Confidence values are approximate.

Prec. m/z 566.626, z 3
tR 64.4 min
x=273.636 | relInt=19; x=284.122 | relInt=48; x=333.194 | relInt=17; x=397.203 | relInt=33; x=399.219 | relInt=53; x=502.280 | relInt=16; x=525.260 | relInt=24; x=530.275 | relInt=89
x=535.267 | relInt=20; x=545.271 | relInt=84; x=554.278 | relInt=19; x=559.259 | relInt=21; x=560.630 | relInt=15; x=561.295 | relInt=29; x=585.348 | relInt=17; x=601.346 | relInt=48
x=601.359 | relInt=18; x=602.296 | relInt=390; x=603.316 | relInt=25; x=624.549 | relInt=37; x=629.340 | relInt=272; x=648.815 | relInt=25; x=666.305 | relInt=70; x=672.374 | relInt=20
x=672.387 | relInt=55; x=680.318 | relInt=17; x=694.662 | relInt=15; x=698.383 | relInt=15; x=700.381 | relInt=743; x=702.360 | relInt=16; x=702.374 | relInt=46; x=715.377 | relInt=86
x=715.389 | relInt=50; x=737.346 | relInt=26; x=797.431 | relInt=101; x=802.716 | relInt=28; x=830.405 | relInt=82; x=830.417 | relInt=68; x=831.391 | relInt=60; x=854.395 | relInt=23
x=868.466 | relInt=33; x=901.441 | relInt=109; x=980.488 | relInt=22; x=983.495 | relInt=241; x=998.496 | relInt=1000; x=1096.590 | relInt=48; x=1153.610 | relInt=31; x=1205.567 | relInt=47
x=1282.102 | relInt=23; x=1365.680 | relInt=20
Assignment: FRPEVAPADLGPDWK - 99%
Modified residues: none
Calculated mass: 1696.8573 Da
Share of listed intensity explained: 81%
Measured neutral mass: 1696.856 Da
Peptide ends: one end was not made by the enzyme
Peak annotations:
mz,ion
333.19,y2
545.27,y4
602.30,y5
715.38,y6
830.41,y7
901.44,y8
998.50,y9
535.27,y10²⁺
530.28,b4
629.34,b5
700.38,b6
797.43,b7
399.22,b7²⁺
868.47,b8
983.50,b9
1153.61,b11
1365.68,b13
980.49,y9-H2O
502.28,a4
601.35,a5
672.39,a6
284.12,int PAD

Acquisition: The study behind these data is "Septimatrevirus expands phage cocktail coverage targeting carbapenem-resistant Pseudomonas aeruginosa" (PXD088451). Septimatrevirus and Pbunavirus phages were isolated and characterized for host range against carbapenem-resistant Pseudomonas aeruginosa, cytotoxicity and cocktail stability. Proteomics was used to characterize a purified phage preparation (virion proteins); a single run is deposited. Proteolytic enzyme: trypsin. Mass spectrometer used: timsTOF HT.